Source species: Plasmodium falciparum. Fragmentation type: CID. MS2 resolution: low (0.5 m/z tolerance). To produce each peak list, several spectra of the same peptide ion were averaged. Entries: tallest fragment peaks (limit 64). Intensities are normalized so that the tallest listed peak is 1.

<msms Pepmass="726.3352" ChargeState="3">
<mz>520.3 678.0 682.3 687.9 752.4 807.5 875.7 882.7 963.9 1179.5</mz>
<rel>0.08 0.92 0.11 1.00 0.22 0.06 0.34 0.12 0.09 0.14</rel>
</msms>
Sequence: KNNAPNLVFYSDNDGLTS[Phospho]K - very low, 25%; alternatively KNNAPNLVFYSDNDGLT[Phospho]SK - very low, 15%; alternatively KNNAPNLVFYS[Phospho]DNDGLTSK - very low, 10%; alternatively KNNAPNLVFY[Phospho]SDNDGLTSK - very low, 10%
The fragments leave the site open.
Peak labels for the first candidate:
682.3: b12(2+) or y6-H2O
752.4: b7
875.7: y15(2+)
1179.5: y10